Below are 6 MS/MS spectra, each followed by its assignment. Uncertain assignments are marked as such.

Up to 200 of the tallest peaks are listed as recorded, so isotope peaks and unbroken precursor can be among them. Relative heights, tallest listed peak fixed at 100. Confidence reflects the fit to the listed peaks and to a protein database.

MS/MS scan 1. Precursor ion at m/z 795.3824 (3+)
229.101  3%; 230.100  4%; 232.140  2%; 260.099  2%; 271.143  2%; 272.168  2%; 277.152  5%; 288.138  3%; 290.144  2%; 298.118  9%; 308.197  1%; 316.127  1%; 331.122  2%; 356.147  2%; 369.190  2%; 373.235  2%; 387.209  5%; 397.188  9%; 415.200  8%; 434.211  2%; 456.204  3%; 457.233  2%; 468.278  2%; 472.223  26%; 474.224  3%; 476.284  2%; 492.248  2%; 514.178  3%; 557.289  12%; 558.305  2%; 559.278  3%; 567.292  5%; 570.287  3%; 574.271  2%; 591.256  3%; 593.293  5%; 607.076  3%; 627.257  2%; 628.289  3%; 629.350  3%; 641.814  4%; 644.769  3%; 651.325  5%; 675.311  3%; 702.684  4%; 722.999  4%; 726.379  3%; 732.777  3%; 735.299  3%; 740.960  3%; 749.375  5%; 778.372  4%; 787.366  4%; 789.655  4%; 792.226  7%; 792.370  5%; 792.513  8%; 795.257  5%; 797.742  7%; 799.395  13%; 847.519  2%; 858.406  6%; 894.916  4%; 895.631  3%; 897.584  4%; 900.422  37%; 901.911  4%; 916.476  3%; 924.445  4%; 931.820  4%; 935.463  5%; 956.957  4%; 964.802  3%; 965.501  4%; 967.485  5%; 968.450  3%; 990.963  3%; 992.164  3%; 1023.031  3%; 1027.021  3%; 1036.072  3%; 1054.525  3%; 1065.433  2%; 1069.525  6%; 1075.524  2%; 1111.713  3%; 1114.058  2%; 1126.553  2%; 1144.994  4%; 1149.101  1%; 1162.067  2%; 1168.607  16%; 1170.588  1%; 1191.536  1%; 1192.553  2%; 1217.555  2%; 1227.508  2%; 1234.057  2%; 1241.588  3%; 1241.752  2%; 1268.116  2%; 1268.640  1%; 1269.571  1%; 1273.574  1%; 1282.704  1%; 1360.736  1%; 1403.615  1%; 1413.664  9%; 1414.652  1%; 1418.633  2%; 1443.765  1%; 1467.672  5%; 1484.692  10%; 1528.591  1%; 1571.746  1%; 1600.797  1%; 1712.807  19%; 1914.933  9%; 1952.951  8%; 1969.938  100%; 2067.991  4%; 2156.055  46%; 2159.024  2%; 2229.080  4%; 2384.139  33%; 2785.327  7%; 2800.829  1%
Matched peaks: 1969.94: y19 | 2156.06: y21 | 900.42: y17++ | 2384.14: prec | 472.22: b5 | 1712.81: y16 | 799.40: y15++ | 557.29: y5 | 1484.69: y14 | 298.12: b3-H2O | 1413.66: y13 | 397.19: b4-H2O | 415.20: b4 | 1952.95: y19-NH3 | 1069.53: y21-H2O++ | 567.29: b6-H2O | 387.21: a4 | 1467.67: y14-NH3 | 641.81: y12++ | 956.96: y18++ | 787.37: b8 | 965.50: y9 | 288.14: a3 | 229.10: b2 | 1114.06: y22++ | 232.14: y2 | 1217.56: b12 | 316.13: b3
Assignment: (+26.02)-MASVGLSDIAMDTTVTHATSHGR, medium

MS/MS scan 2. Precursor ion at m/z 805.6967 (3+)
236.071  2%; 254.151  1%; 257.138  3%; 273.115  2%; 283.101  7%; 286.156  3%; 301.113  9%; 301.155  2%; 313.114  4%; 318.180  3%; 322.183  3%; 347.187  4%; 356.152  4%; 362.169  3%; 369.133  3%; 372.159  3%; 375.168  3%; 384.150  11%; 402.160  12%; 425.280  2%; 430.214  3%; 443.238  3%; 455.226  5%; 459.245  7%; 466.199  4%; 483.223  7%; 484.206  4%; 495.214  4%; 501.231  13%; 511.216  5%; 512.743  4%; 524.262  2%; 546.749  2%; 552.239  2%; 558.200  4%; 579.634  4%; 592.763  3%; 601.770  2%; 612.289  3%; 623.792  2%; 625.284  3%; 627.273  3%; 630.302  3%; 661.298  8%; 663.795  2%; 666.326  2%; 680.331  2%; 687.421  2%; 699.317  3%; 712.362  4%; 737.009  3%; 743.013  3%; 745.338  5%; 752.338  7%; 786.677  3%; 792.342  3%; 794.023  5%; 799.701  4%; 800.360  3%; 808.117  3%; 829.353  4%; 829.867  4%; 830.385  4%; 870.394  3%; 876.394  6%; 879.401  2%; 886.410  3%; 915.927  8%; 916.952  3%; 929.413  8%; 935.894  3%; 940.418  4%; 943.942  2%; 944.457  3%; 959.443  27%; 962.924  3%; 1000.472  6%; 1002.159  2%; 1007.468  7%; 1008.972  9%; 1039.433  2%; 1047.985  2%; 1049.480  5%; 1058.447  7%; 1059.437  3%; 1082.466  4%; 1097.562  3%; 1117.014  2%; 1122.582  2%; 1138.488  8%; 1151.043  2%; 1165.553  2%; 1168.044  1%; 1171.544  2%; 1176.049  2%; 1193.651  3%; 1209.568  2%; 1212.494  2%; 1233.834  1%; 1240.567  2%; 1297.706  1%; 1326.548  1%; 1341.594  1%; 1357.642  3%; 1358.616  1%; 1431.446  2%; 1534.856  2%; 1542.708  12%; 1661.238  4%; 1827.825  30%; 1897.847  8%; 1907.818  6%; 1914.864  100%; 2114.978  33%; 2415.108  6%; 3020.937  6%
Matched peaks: 1914.86: y16 | 2114.98: y18 | 1827.83: y15 | 501.23: b5 | 402.16: b4 | 1542.71: y12 | 384.15: b4-H2O | 301.11: b3 | 929.41: y7 | 1897.85: y16-NH3 | 661.30: y5 | 283.10: b3-H2O | 1007.47: y17++ | 483.22: b5-H2O | 459.25: y3 | 1058.45: y8 | 1049.48: y18-NH3++ | 799.70: prec-H2O+++ | 829.35: y13++ | 484.21: b5-NH3 | 792.34: y6 | 627.27: b7-H2O | 322.18: y2 | 1357.64: b13 | 1171.54: y9 | 273.12: a3
Assignment: N(+0.98)GQTVSGLDANWLEHMSDHFR, fairly high; else NGQ(+0.98)TVSGLDANWLEHMSDHFR, very low
The doubt is over which residue is modified.

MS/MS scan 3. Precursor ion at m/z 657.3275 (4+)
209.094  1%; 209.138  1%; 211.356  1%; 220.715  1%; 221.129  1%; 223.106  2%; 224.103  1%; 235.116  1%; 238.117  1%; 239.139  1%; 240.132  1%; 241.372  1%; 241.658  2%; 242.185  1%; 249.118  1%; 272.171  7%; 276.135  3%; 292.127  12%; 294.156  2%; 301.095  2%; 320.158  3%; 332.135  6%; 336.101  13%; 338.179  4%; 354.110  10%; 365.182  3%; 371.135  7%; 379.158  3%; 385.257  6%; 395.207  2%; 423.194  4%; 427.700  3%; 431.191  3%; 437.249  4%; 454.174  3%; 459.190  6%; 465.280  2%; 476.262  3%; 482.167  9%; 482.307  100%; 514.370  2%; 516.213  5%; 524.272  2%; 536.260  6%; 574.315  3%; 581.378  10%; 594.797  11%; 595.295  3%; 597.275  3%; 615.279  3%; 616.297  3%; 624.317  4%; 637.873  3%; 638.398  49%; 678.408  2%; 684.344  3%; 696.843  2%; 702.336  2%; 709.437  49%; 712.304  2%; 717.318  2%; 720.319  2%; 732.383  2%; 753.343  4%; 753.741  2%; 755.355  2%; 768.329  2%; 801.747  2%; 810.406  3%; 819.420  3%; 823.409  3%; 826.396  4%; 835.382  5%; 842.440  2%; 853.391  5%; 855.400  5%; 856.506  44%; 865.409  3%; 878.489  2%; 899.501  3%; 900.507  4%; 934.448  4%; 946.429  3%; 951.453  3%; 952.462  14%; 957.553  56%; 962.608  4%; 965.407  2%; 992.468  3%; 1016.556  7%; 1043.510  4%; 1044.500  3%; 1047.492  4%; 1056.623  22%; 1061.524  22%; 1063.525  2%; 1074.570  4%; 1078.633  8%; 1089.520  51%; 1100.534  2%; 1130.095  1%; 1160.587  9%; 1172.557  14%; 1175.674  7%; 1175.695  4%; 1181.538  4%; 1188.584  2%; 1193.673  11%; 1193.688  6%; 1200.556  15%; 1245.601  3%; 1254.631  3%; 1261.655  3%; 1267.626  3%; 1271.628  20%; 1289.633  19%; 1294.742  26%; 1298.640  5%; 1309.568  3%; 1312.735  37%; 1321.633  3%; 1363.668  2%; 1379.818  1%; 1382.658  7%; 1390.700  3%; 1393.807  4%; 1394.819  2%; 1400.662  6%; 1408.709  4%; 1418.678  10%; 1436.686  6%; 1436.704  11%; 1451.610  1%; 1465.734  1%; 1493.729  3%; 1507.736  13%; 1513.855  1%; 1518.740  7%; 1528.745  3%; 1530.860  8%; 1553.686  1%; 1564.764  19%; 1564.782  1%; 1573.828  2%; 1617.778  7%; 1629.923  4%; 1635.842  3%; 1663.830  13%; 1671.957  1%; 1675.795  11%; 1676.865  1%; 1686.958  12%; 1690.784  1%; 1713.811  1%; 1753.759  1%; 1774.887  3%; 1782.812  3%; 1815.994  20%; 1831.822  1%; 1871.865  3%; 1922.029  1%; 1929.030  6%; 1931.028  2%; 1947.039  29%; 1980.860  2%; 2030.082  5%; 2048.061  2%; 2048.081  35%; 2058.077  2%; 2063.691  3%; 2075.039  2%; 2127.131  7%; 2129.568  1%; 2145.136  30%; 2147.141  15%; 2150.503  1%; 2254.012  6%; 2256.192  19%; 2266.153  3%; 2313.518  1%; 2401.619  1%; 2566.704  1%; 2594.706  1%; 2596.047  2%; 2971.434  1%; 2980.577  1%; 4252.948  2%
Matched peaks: 482.31: y4 | 957.55: y9 | 638.40: y6 | 709.44: y7 | 856.51: y8 | 2048.08: y19 | 2145.14: y20 | 1947.04: y18 | 1056.62: y10 | 1815.99: y17 | 2256.19: y21-NH3 | 336.10: b3-H2O | 1686.96: y16 | 1193.67: y11 | 354.11: b3 | 581.38: y5 | 482.17: b4 | 1530.86: y14 | 2127.13: y20-H2O | 272.17: y2 | 1175.67: y11-H2O | 459.19: internal PTME | 385.26: y3 | 1929.03: y18-H2O | 835.38: b15++ | 2030.08: y19-H2O | 516.21: internal PTMEG | 1393.81: y13 | 1629.92: y15 | 437.25: internal VHTV | 276.14: internal FAG | 615.28: internal PTMEGV | 899.50: y17-H2O++ | 454.17: a4 | 637.87: y12-H2O++ | 717.32: b13++ | 395.21: internal GVHT | 294.16: internal GVH | 1394.82: y13 13C | 241.66: y4++ | 1753.76: b16-NH3
Assignment: CSYQPTMEGVHTVHVTFAGVPIPR, high

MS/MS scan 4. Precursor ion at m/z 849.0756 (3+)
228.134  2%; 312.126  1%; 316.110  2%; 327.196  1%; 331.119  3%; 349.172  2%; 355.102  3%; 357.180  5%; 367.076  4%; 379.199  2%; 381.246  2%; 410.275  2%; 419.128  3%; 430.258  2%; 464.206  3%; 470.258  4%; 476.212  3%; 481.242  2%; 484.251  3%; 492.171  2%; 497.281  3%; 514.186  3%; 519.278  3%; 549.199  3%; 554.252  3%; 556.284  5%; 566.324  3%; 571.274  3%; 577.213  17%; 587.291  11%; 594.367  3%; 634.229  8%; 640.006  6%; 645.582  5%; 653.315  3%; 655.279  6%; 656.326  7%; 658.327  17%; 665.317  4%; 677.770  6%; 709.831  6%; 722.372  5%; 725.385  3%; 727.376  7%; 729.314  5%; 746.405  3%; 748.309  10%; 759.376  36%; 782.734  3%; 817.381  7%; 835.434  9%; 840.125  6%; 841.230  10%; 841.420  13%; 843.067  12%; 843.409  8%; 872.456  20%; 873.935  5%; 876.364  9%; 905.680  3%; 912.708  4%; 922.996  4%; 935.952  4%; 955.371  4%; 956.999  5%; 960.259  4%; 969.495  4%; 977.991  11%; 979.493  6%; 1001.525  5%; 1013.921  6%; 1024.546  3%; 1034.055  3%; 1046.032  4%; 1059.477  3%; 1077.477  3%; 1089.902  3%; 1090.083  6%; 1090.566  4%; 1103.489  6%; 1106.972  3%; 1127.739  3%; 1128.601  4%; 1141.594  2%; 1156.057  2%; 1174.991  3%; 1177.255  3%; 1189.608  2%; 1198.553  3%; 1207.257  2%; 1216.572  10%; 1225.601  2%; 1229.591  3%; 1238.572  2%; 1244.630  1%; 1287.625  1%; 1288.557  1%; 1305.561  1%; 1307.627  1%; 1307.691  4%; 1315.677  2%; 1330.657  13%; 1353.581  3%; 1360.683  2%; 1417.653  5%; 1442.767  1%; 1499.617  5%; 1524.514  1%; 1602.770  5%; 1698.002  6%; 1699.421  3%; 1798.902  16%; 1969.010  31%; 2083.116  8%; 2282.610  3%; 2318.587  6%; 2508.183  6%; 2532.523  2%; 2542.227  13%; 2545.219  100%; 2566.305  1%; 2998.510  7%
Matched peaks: 2545.22: prec | 759.38: y7 | 1969.01: y19 | 872.46: y8 | 658.33: y6 | 577.21: b5 | 1798.90: y17 | 843.07: prec-H2O+++ | 587.29: y5 | 1216.57: b12 | 876.36: b8 | 835.43: y16++ | 634.23: b6 | 656.33: y12-H2O++ | 1103.49: b11 | 1090.08: y21++ | 729.31: b7-H2O | 556.28: y10-NH3++ | 1417.65: b14 | 357.18: internal GIEG | 367.08: b3 | 1198.55: b12-H2O | 484.25: internal NQQI | 228.13: internal GGI | 1225.60: y11-NH3
Assignment: C(+119.00)SGPLGIEGGIISNQQITASSTHR, fairly high

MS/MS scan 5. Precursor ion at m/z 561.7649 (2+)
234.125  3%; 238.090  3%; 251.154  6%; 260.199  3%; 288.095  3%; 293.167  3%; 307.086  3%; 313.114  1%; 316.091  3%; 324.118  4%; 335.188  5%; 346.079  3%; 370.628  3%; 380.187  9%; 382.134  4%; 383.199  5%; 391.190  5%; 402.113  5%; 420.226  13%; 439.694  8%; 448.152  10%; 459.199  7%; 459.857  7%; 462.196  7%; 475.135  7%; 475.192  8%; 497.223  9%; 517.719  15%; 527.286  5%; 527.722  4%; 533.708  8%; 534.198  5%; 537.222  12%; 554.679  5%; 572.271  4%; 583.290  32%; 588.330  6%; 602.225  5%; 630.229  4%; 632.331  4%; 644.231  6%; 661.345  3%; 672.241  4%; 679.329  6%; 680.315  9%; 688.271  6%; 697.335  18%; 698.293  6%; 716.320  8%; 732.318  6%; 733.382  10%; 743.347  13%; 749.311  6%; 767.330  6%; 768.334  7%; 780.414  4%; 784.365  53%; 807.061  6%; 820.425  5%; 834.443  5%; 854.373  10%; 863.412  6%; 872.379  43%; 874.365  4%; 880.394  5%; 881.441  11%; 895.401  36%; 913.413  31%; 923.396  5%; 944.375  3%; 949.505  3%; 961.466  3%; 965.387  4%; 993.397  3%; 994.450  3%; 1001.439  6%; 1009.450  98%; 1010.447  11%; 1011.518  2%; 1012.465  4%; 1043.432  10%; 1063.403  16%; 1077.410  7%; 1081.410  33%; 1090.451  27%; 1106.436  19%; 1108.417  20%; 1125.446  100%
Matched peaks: 1009.45: y8 | 872.38: y7 | 743.35: y6 | 1010.45: y8 13C | 854.37: y7-H2O | 698.29: b6-NH3 | 251.15: b2
Assignment: IHEN(+0.98)GYNFK, medium; else IHENGYN(+0.98)FK, very low
The doubt is over which residue is modified.

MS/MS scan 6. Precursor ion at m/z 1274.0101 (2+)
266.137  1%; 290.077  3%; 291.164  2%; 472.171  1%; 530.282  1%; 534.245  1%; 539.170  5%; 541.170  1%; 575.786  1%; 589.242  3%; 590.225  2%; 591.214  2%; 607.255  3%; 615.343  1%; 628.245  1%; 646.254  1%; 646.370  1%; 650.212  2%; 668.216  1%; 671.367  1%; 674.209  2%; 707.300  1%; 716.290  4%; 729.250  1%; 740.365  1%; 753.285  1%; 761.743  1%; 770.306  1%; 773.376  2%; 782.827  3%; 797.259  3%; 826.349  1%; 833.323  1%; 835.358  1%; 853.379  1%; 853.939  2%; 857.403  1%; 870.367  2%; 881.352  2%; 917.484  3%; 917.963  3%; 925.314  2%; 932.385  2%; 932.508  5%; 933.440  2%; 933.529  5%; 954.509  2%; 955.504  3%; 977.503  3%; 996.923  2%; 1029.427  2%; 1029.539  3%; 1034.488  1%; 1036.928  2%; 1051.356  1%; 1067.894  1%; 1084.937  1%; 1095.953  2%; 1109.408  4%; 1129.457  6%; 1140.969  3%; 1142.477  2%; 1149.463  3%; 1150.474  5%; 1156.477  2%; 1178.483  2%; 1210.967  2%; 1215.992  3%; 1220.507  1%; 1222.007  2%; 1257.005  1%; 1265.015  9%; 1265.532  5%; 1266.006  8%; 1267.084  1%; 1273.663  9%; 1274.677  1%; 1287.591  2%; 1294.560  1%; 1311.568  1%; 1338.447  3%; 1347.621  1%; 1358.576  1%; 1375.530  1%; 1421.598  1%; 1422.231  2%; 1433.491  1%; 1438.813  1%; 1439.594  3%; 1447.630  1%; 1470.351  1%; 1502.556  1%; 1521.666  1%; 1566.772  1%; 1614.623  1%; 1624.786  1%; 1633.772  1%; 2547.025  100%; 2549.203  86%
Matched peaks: 1265.02: prec-H2O++ | 539.17: y5 | 1109.41: y10 | 589.24: b4-H2O | 797.26: y7 | 607.26: b4 | 1140.97: b17-NH3++ | 1149.46: b17++ | 881.35: b6-NH3 | 650.21: y6-H2O | 925.31: y8 | 1156.48: b8-NH3 | 590.23: b4-NH3 | 1084.94: b16++ | 770.31: b5 | 668.22: y6 | 753.29: b5-NH3 | 1421.60: b10-NH3 | 1502.56: y13
Assignment: QYWEYQFQHQPSQEEC(+57.02)EGSS, fairly high

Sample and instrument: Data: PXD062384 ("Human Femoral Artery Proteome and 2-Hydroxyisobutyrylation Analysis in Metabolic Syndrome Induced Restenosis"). The sample was sourced from Homo sapiens. Enzyme used for proteolysis: trypsin. Measured on timsTOF Pro. Multiply charged fragments may be listed at their singly charged m/z, since the data were charge-deconvoluted.